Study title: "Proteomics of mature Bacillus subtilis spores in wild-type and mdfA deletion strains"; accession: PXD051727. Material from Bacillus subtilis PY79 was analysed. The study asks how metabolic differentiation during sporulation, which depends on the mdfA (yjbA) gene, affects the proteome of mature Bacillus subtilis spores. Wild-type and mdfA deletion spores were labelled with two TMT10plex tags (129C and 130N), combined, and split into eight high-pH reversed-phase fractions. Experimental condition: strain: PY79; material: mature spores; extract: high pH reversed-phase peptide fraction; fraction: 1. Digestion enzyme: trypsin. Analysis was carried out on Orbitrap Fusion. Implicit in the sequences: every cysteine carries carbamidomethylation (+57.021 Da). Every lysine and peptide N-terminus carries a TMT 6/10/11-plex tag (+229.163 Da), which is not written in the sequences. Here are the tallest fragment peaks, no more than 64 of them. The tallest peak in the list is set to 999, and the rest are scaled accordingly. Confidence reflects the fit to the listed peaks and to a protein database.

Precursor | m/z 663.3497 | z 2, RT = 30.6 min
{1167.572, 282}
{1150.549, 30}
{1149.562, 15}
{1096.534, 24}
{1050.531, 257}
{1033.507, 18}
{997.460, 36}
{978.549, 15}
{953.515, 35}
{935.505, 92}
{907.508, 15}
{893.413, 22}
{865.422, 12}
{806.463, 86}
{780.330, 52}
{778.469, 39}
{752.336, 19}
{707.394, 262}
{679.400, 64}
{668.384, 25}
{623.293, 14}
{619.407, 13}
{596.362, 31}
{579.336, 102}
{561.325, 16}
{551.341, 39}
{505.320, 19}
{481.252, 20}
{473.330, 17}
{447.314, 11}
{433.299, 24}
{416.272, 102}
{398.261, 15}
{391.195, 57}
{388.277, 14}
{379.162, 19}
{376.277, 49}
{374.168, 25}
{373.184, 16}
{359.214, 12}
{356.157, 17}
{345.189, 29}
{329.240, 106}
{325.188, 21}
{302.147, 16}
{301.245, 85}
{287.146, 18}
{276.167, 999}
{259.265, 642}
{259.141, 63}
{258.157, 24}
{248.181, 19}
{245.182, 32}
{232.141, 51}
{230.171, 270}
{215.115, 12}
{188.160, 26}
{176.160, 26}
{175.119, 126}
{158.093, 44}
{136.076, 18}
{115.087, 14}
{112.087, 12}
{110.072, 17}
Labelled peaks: 112.087 imm(R-NH3); 136.076 imm(Y); 158.093 y1-NH3; 175.119 y1; 230.171 tag ion; 258.157 y2-H2O; 259.141 y2-NH3; 276.167 y2; 301.245 a1; 329.240 b1; 373.184 y3-H2O; 374.168 y3-NH3; 379.162 int(SYQ); 388.277 a2; 391.195 y3; 398.261 b2-H2O; 416.272 b2; 551.341 a3; 561.325 b3-H2O; 579.336 b3; 679.400 a4; 707.394 b4; 778.469 a5; 806.463 b5; 907.508 a6; 935.505 b6; 997.460 y8; 1033.507 b7-NH3; 1050.531 b7
Possible peptides: {"VSYQVEN[+0.9840]TR": "confident"}
Elemental formula: C54[13C]4H93N14[15N]O20; Calculated mass: 1324.6826 Da; Explained intensity: 64%; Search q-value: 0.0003; From protein: DNA-directed RNA polymerase subunit alpha (rpoA, P20429); Position in protein: 176-184; Taxon: Bacillus subtilis; Stretches of unproven order: none